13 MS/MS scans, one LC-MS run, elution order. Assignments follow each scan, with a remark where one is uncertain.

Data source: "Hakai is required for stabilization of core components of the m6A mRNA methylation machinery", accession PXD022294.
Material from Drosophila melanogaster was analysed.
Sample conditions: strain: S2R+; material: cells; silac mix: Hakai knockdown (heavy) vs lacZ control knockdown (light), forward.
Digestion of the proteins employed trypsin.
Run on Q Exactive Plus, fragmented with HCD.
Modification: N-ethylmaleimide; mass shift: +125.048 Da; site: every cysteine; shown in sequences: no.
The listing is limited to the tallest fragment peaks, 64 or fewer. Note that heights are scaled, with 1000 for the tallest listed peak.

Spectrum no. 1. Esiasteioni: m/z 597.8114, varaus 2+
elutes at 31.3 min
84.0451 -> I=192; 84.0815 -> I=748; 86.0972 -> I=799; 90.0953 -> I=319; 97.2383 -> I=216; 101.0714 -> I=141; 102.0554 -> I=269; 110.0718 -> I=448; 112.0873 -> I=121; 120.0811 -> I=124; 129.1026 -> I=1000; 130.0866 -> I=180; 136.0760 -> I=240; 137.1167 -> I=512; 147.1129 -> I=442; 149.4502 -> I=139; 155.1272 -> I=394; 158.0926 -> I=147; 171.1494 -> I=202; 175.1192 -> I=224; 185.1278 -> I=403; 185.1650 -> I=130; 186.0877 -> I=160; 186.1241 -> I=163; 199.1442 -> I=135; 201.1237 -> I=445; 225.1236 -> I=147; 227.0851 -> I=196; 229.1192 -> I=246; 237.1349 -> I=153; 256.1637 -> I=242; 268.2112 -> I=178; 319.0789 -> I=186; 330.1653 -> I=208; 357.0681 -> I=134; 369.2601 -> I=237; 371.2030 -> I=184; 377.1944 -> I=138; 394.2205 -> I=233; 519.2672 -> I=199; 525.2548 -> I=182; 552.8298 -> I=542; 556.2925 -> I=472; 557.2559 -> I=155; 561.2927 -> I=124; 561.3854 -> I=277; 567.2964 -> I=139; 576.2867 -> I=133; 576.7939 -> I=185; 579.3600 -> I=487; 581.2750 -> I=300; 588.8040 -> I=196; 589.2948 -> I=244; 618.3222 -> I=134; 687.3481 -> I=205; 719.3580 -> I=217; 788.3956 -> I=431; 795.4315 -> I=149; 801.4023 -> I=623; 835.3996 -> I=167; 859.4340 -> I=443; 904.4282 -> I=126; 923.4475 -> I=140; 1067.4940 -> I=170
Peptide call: [Delta:H(2)C(2)]-GGPRPGGFGGGPR, probability 0.35 / anything else, probability 0.65
Fragment assignments: b(1) 84.0451, Imm-R-NH3 112.0873, Imm-F 120.0811, y(1)-NH3 158.0926, y(1) 175.1192, b(4)-NH3 377.1944, b(4) 394.2205, y(11)-NH3^2+ 519.2672, y(12)^2+ 556.2925, parent-H2O^2+ 588.8040, parent-NH3^2+ 589.2948, y(9) 801.4023, b(11) 923.4475

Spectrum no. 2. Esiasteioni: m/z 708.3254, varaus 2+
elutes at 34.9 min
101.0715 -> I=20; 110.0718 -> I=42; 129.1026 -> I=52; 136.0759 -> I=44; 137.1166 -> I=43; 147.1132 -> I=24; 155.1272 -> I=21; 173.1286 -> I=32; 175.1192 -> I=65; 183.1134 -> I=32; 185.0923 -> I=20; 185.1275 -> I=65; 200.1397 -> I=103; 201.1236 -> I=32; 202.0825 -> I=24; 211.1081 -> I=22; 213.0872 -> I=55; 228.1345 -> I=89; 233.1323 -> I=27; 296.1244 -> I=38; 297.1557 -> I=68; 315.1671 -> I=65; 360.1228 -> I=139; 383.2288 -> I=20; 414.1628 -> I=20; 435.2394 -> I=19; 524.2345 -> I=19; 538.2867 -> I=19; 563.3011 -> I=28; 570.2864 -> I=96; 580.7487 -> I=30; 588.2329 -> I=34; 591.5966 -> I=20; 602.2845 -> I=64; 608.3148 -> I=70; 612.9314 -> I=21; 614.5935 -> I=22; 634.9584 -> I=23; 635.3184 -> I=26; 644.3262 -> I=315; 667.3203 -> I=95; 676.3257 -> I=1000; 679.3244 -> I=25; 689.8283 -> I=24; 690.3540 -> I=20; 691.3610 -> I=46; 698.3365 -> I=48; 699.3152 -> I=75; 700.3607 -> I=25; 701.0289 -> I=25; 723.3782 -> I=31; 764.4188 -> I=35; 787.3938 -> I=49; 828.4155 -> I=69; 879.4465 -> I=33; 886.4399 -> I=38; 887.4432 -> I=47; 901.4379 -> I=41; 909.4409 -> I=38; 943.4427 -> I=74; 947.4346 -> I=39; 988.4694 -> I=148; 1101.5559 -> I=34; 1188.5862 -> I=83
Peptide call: [Acetyl]-ADMIDHQQLM[Oxidation]R, probability 0.40 / anything else, probability 0.60
Fragment assignments: Imm-Q 101.0715, Imm-H 110.0718, y(1) 175.1192, b(3) 360.1228, y(3) 435.2394, y(4) 563.3011, b(5) 588.2329, parent-CH4SO^2+ 676.3257, y(5) 691.3610, parent-H2O^2+ 699.3152, y(6)-CH4SO 764.4188, y(6) 828.4155, y(7)-CH4SO 879.4465, y(7) 943.4427

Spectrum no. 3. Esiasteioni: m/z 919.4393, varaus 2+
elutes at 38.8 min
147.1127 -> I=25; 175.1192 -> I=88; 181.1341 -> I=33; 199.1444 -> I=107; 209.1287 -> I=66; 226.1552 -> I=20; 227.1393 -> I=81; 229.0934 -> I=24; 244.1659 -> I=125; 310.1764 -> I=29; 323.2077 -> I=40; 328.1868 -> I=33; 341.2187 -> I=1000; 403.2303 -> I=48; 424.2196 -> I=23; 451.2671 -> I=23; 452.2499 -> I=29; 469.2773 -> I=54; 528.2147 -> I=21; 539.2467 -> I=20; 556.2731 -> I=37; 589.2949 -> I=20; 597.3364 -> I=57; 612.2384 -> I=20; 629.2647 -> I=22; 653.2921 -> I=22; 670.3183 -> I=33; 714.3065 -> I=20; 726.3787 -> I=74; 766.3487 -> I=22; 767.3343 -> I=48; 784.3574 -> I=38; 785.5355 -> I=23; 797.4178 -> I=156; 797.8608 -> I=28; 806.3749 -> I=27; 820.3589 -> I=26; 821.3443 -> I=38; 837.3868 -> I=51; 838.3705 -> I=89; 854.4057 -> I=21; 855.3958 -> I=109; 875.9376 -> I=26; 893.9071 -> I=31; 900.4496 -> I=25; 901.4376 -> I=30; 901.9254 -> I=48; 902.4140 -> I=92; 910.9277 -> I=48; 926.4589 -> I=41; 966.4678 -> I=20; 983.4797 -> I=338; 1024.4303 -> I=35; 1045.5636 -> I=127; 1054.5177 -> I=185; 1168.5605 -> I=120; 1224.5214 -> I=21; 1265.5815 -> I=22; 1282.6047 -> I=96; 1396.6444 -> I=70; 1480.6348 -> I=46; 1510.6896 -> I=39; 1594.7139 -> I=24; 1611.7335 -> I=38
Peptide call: no reliable match

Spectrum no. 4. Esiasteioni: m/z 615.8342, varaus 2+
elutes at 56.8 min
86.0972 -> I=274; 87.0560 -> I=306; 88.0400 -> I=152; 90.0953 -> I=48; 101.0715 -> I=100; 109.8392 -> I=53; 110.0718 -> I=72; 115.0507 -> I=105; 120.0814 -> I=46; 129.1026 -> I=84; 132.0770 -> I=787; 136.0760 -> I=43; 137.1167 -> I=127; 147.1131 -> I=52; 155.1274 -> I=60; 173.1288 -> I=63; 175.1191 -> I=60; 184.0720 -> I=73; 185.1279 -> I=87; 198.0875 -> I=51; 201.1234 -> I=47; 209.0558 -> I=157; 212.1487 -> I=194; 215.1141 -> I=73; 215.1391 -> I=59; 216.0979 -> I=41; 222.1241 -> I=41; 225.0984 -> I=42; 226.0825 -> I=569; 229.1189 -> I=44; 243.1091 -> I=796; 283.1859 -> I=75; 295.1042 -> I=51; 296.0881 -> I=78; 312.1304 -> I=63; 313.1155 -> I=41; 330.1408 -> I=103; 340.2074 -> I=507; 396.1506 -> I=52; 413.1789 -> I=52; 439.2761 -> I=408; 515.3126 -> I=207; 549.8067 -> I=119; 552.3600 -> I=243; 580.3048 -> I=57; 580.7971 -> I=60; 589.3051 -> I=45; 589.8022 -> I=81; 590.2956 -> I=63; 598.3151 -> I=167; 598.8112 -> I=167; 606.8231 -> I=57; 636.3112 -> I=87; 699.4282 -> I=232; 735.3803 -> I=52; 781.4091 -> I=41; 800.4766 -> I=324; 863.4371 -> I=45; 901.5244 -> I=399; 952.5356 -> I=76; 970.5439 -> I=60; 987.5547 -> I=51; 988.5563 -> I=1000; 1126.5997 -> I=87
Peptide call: NQSTTFIVGAGK[Label:13C(6)15N(2)], probability 0.99
Fragment assignments: Imm-L/I 86.0972, a(1) 87.0560, Imm-Q 101.0715, Imm-F 120.0814, y(1)-H2O 137.1167, y(1) 155.1274, internal QS-H2O 198.0875, y(2) 212.1487, a(2) 215.1141, internal QS 216.0979, b(2)-H2O 225.0984, b(2)-NH3 226.0825, b(2) 243.1091, y(3) 283.1859, b(3)-H2O 312.1304, b(3)-NH3 313.1155, b(3) 330.1408, y(4) 340.2074, b(4)-H2O 413.1789, y(5) 439.2761, y(11)-H2O^2+ 549.8067, y(6) 552.3600, parent-H2O^2+ 606.8231, y(7) 699.4282, y(8) 800.4766, y(9) 901.5244, y(10)-H2O 970.5439, y(10) 988.5563

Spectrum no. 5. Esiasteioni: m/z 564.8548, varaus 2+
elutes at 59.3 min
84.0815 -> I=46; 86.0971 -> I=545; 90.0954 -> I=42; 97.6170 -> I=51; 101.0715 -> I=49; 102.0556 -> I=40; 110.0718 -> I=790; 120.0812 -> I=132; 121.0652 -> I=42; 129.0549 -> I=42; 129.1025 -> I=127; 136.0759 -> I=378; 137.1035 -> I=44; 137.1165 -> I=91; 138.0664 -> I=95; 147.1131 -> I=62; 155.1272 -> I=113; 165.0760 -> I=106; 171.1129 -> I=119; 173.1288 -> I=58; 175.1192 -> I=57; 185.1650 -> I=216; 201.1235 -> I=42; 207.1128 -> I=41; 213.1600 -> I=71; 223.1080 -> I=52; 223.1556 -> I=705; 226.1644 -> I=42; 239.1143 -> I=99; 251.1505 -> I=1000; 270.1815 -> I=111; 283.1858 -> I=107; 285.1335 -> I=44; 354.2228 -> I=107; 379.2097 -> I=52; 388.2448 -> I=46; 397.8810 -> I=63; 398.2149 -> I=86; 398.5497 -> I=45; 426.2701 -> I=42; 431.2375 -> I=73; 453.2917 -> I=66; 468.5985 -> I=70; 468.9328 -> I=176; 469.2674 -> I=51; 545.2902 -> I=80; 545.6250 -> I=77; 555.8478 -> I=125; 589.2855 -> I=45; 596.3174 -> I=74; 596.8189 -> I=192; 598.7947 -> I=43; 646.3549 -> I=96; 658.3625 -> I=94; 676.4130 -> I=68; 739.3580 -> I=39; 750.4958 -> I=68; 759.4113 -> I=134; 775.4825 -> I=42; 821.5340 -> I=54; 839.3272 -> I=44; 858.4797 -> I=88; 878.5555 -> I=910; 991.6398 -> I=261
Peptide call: HLGAALIVAGAK[Label:13C(6)15N(2)], probability 0.99
Fragment assignments: Imm-L/I 86.0971, Imm-H 110.0718, y(1)-H2O 137.1165, y(1) 155.1272, internal LG 171.1129, internal IV-CO 185.1650, internal IV 213.1600, a(2) 223.1556, y(2) 226.1644, b(2) 251.1505, y(3) 283.1858, y(4) 354.2228, b(4) 379.2097, b(8)^2+ 388.2448, y(5) 453.2917, parent-H2O^2+ 555.8478, b(7) 676.4130, y(8) 750.4958, b(8) 775.4825, y(9) 821.5340, y(10) 878.5555, y(11) 991.6398

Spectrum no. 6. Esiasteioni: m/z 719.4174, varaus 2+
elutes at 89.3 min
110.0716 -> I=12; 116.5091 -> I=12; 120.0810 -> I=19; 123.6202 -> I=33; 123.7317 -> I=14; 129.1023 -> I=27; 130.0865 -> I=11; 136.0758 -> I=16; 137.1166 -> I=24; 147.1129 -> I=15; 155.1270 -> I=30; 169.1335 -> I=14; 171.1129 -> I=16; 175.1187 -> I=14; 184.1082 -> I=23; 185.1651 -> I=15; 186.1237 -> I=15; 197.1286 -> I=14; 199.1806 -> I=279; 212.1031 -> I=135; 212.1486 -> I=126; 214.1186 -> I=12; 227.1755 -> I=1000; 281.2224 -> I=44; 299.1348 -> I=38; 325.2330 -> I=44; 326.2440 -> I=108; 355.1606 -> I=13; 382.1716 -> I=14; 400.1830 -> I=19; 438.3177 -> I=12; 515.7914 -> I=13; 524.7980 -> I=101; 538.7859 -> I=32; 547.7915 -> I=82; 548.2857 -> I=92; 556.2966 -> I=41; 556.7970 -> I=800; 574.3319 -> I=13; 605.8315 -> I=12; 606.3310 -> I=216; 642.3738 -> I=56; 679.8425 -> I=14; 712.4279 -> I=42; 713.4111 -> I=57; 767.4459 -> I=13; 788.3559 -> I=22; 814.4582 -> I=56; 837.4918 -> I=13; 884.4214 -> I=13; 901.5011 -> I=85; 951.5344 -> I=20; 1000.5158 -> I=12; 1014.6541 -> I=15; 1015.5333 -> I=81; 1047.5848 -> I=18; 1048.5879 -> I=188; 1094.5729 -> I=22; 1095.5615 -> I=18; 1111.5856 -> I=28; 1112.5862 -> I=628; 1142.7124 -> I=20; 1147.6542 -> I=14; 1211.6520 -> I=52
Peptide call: ILVPNSTAGM[Oxidation]IIGK[Label:13C(6)15N(2)], probability 0.99
Fragment assignments: y(1)-H2O 137.1166, y(1) 155.1270, internal VP-CO 169.1335, internal IG 171.1129, internal PN-CO 184.1082, internal VP 197.1286, a(2) 199.1806, internal PN 212.1031, y(2) 212.1486, b(2) 227.1755, internal PNS 299.1348, y(3) 325.2330, b(3) 326.2440, internal PNST 400.1830, y(4) 438.3177, y(11)-CH4SO^2+ 524.7980, y(11)-H2O^2+ 547.7915, y(11)-NH3^2+ 548.2857, y(11)^2+ 556.7970, y(12)-CH4SO^2+ 574.3319, y(12)^2+ 606.3310, y(6) 642.3738, y(7) 713.4111, y(8) 814.4582, y(9)-CH4SO 837.4918, y(10)-CH4SO 951.5344, b(10) 1000.5158, y(10) 1015.5333, y(11)-CH4SO 1048.5879, y(11)-H2O 1094.5729, y(11)-NH3 1095.5615, y(11) 1112.5862, y(12)-CH4SO 1147.6542, y(12) 1211.6520

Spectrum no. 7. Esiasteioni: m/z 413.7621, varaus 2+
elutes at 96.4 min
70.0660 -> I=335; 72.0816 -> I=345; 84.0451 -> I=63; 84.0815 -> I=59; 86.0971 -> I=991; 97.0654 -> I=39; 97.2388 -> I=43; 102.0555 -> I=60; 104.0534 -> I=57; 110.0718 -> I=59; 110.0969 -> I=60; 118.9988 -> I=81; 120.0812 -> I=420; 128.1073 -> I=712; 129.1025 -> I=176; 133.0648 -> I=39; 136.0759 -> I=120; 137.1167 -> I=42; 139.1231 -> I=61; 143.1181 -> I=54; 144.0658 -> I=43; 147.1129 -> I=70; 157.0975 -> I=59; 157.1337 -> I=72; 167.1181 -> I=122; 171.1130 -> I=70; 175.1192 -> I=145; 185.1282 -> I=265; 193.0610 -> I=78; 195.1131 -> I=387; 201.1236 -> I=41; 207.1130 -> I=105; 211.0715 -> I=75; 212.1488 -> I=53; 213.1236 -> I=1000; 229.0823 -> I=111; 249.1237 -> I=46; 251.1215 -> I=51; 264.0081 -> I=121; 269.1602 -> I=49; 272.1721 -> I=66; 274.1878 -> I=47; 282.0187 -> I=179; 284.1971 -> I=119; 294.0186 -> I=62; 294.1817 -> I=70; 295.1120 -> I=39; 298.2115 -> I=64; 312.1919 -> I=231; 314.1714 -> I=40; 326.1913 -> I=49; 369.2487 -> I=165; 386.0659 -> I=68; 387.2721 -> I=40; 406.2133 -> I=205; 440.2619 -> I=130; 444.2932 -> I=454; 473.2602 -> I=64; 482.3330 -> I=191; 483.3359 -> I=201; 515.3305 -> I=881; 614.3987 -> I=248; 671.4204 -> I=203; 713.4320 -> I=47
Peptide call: [Acetyl]-LGVAGLVR, probability 0.85 / anything else, probability 0.15
Fragment assignments: Imm-V 72.0816, Imm-L/I 86.0971, a(1) 128.1073, internal GV-CO 129.1025, internal VA-CO 143.1181, internal GV 157.0975, internal VA 171.1130, y(1) 175.1192, a(2) 185.1282, b(2)-H2O 195.1131, b(2) 213.1236, y(2) 274.1878, a(3) 284.1971, b(3)-H2O 294.1817, b(3) 312.1919, y(3) 387.2721, y(4) 444.2932, y(5) 515.3305, y(6) 614.3987, y(7) 671.4204

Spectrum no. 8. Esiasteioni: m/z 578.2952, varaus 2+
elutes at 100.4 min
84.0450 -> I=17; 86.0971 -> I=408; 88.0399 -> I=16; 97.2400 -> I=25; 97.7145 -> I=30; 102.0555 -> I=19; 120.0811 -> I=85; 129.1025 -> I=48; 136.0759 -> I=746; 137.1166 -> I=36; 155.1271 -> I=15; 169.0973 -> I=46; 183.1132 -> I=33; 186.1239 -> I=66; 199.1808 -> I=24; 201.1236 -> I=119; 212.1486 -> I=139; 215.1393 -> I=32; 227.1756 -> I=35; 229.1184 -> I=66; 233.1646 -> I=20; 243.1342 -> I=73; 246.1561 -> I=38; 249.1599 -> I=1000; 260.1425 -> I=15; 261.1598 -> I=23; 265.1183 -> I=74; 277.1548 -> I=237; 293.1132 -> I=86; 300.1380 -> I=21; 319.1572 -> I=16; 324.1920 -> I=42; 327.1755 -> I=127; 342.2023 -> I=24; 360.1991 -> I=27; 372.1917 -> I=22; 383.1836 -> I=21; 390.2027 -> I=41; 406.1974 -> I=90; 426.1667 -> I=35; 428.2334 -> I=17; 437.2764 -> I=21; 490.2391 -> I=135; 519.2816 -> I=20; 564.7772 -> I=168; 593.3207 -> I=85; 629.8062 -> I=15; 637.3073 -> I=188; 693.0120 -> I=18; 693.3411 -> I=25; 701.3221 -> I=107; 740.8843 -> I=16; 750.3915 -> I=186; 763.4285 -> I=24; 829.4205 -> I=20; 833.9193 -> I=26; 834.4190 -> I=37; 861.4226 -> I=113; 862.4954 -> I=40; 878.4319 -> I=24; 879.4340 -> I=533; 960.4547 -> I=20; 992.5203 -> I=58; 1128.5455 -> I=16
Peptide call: YIELFYDGK[Label:13C(6)15N(2)], probability 0.99
Fragment assignments: Imm-E-H2O 84.0450, Imm-L/I 86.0971, Imm-D 88.0399, Imm-E 102.0555, Imm-F 120.0811, Imm-Y 136.0759, y(1)-H2O 137.1166, y(1) 155.1271, y(2) 212.1486, internal IE-CO 215.1393, internal LF-CO 233.1646, internal IE 243.1342, a(2) 249.1599, internal LF 261.1598, b(2) 277.1548, y(5)^2+ 319.1572, y(3) 327.1755, internal ELF-H2O 372.1917, internal ELF 390.2027, b(3) 406.1974, internal FYD 426.1667, y(4) 490.2391, b(4) 519.2816, y(5) 637.3073, y(6) 750.3915, b(6) 829.4205, y(7)-H2O 861.4226, y(7) 879.4340, y(8) 992.5203

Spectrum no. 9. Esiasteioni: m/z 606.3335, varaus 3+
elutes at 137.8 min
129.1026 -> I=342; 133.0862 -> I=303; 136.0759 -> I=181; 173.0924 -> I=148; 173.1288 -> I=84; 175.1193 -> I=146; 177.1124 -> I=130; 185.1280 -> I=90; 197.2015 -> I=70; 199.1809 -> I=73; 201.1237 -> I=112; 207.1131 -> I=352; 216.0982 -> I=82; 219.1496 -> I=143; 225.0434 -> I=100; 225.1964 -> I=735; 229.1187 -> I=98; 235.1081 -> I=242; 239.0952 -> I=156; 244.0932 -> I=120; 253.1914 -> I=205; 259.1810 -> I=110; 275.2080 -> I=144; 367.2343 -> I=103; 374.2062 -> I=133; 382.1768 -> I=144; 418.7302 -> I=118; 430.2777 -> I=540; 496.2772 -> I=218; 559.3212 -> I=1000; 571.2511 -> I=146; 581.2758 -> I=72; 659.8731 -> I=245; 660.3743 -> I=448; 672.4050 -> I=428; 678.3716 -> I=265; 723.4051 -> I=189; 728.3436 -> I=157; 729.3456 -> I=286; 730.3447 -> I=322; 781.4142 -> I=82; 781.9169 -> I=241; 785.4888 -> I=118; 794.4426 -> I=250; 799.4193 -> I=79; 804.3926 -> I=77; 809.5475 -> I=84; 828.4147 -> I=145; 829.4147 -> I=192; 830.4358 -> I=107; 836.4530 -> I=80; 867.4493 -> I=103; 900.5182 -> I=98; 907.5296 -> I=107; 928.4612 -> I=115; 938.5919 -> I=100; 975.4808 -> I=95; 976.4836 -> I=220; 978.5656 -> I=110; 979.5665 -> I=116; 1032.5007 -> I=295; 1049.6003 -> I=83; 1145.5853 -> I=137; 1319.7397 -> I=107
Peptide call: SDLKW[Oxidation]TGLDLIEGVVR, probability 0.35 / anything else, probability 0.65
Fragment assignments: y(1) 175.1193, y(4) 430.2777, y(5) 559.3212, y(6) 672.4050, y(12)-H2O^2+ 678.3716, b(6)-NH3 730.3447, y(7) 785.4888, b(7) 804.3926, y(8) 900.5182, b(9) 1032.5007, b(10) 1145.5853

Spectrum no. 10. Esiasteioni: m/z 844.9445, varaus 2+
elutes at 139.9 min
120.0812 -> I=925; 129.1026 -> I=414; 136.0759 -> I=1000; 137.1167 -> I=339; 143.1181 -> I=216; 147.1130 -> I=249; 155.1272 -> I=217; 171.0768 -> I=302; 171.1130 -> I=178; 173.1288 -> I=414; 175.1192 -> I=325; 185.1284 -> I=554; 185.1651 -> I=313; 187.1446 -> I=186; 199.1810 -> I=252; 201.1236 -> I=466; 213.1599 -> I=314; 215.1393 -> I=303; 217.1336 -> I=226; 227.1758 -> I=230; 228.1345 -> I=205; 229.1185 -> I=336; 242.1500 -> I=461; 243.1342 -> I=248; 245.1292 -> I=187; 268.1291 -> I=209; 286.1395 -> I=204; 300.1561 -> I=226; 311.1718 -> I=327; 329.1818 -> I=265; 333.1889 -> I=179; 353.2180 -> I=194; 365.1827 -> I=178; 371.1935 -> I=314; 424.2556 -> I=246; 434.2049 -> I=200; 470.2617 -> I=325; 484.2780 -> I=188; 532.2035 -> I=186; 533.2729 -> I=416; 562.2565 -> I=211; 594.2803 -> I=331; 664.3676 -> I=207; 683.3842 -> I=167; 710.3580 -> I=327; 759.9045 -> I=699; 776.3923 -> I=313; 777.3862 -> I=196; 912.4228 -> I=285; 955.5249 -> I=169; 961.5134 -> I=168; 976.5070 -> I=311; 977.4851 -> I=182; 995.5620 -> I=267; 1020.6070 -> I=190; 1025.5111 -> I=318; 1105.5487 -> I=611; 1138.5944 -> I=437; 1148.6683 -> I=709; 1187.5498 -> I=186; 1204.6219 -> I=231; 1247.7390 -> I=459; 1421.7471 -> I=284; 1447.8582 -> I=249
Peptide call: [Delta:H(2)C(2)]-SGPPSVLIDM[Oxidation]FGISAR, probability 0.85 / anything else, probability 0.15
Fragment assignments: Imm-F 120.0812, b(2) 171.0768, y(1) 175.1192, b(3) 268.1291, internal GISA 329.1818, y(3) 333.1889, b(4) 365.1827, b(5)-H2O 434.2049, b(6)-H2O 533.2729, b(7) 664.3676, y(14)^2+ 759.9045, y(8) 912.4228, y(9)-CH4SO 961.5134, y(9) 1025.5111, y(10) 1138.5944, y(13) 1421.7471

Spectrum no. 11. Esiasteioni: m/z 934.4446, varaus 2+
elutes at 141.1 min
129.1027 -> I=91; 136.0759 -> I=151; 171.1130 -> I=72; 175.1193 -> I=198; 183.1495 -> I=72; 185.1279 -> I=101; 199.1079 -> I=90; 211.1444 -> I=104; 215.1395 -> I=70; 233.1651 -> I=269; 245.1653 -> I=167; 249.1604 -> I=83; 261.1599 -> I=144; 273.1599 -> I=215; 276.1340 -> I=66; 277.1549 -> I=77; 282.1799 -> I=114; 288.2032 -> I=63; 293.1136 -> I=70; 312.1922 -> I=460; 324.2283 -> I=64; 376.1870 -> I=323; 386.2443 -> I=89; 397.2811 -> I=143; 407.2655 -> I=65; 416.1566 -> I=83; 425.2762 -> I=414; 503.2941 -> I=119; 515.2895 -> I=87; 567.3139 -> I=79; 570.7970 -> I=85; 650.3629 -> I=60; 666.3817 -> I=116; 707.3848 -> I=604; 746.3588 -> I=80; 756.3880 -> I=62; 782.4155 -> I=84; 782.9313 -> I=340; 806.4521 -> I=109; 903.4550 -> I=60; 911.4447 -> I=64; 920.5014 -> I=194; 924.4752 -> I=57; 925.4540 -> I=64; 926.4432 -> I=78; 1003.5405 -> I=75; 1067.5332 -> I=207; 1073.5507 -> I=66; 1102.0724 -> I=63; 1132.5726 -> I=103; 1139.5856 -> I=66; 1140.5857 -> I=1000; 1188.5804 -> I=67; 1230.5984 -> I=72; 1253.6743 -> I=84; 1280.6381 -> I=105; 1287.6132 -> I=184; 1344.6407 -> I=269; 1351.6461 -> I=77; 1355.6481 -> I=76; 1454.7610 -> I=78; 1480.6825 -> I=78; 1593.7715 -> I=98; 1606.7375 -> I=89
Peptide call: FLDFGGYM[Oxidation]NVGFNTLR with an M+1 precursor, probability 0.90
Fragment assignments: Imm-Y 136.0759, y(1) 175.1193, a(2) 233.1651, b(2) 261.1599, y(2) 288.2032, b(3) 376.1870, y(4) 503.2941, y(5) 650.3629, y(6) 707.3848, y(13)^2+ 746.3588, y(7) 806.4521, y(8) 920.5014, y(9)-CH4SO 1003.5405, y(9) 1067.5332, y(10) 1230.5984, y(12)-CH4SO 1280.6381, y(11) 1287.6132, y(12) 1344.6407, y(14) 1606.7375

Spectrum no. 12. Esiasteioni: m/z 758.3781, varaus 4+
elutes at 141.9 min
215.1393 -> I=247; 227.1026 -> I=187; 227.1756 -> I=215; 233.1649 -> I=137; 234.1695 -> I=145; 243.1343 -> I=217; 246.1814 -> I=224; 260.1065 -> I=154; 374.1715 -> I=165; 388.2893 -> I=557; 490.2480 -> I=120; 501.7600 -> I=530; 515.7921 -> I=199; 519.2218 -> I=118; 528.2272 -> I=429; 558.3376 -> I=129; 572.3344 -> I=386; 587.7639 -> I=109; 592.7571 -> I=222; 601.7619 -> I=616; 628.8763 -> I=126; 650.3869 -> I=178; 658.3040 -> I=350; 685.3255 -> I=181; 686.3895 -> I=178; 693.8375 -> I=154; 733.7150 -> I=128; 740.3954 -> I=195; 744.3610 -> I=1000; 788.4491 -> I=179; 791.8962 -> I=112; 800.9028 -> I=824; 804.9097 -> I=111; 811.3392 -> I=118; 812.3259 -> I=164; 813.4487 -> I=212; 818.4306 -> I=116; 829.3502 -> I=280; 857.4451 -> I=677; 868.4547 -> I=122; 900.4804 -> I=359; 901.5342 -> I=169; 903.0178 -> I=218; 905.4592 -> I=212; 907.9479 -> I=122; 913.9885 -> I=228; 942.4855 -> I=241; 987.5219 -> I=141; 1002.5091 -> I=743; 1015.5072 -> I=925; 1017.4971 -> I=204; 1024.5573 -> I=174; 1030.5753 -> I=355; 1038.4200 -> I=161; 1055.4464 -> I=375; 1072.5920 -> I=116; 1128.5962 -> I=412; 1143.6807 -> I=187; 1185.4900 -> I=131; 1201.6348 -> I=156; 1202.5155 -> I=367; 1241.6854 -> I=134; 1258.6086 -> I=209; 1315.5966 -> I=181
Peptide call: QLM[Oxidation]HSESPEFIILTQDFQQHLDEVK with an M+2 precursor, probability 0.98
Fragment assignments: internal LT 215.1393, internal PE 227.1026, internal II 227.1756, y(2) 246.1814, internal PEF 374.1715, y(4) 490.2480, b(9)-H2O^2+ 519.2218, b(9)^2+ 528.2272, b(10)-H2O^2+ 592.7571, b(10)^2+ 601.7619, b(11)^2+ 658.3040, y(11)-NH3^2+ 685.3255, y(11)^2+ 693.8375, y(6) 740.3954, y(12)^2+ 744.3610, y(13)-H2O^2+ 791.8962, y(13)^2+ 800.9028, b(7)-H2O 811.3392, b(7)-NH3 812.3259, b(7) 829.3502, y(14)^2+ 857.4451, y(7) 868.4547, y(15)^2+ 913.9885, y(16)^2+ 987.5219, b(9)-NH3 1038.4200, b(9) 1055.4464, b(10)-NH3 1185.4900, b(10) 1202.5155, y(10) 1258.6086, b(11) 1315.5966

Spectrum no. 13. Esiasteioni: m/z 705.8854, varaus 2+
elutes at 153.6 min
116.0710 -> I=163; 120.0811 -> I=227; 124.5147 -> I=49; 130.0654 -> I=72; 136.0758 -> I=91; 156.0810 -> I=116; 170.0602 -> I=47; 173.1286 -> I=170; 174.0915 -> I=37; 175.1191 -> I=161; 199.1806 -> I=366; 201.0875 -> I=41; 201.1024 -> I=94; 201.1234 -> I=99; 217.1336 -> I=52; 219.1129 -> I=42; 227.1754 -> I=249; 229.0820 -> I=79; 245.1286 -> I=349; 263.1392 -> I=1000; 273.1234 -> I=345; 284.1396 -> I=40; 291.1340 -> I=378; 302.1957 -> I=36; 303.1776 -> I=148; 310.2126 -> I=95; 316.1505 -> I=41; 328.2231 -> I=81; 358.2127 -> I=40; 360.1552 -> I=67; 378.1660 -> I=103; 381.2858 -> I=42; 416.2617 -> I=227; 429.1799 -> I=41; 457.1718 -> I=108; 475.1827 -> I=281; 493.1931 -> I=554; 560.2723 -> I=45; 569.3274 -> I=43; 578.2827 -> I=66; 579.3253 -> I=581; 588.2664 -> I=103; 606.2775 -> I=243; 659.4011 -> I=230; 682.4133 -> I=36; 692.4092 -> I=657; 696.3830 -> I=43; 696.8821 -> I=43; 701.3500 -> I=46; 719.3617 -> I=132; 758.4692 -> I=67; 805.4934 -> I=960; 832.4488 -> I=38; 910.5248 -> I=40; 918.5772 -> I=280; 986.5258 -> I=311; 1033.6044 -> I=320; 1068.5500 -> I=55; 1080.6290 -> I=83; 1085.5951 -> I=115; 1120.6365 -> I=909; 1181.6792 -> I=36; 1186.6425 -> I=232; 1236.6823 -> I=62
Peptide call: [Acetyl]-TFSDILLYIQR, probability 0.85 / anything else, probability 0.15
Fragment assignments: a(1) 116.0710, Imm-F 120.0811, Imm-Y 136.0758, y(1) 175.1191, internal IL-CO 199.1806, internal IL 227.1754, a(2) 263.1392, b(2)-H2O 273.1234, b(2) 291.1340, y(2) 303.1776, internal SDI 316.1505, b(3)-H2O 360.1552, b(3) 378.1660, y(3) 416.2617, b(4)-H2O 475.1827, b(4) 493.1931, a(5) 578.2827, y(4) 579.3253, b(5)-H2O 588.2664, b(5) 606.2775, y(5) 692.4092, parent-H2O^2+ 696.8821, b(6)-H2O 701.3500, b(6) 719.3617, y(6) 805.4934, b(7) 832.4488, y(7) 918.5772, y(8) 1033.6044, y(9) 1120.6365